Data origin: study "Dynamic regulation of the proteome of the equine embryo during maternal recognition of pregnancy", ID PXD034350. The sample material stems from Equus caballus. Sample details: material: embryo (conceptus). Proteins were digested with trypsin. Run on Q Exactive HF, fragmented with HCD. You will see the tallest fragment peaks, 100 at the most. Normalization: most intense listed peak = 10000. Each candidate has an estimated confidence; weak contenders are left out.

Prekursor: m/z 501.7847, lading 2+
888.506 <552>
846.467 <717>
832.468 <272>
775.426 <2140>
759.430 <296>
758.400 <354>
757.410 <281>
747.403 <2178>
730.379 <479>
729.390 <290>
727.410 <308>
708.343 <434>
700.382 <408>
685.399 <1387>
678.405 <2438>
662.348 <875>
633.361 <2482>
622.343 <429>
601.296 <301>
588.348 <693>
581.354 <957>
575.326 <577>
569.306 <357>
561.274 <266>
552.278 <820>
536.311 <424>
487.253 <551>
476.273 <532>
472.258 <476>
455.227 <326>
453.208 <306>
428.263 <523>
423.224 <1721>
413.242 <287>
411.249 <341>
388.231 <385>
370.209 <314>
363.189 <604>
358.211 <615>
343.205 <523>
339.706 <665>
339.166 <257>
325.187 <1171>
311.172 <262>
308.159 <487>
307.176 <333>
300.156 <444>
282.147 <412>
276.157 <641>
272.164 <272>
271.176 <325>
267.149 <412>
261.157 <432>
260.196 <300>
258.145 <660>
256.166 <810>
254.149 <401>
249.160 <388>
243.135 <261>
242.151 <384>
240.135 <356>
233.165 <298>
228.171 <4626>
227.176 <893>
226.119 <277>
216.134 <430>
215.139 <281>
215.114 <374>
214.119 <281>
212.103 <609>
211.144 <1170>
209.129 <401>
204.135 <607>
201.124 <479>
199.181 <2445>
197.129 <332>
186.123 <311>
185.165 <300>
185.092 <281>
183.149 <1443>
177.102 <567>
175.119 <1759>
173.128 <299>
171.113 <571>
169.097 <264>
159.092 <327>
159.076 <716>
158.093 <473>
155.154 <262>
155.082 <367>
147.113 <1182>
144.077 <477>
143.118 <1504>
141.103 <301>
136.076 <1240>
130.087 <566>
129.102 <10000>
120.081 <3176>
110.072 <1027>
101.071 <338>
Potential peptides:
* (cam)-VVNPLFEK, fairly high, 85%
Formula: C47H75N11O13 | Calculated monoisotopic mass: 1001.5546 Da | Mass error: +0.3 ppm | Cleavages seen: 7 of 7 | Residues the ladder does not order: none
Peak labels: 147.11 y1, 276.16 y2, 423.22 y3, 536.31 y4, 633.36 y5, 747.40 y6, 846.47 y7, 256.17 b2, 370.21 b3, 727.41 b6, 130.09 y1-NH3, 258.15 y2-H2O, 729.39 y6-H2O, 730.38 y6-NH3, 129.10 a1, 228.17 a2, 311.17 VNP internal, 325.19 NPL internal, 358.21 PLF internal, 472.26 NPLF internal, 487.25 PLFE internal, 120.08 Imm-F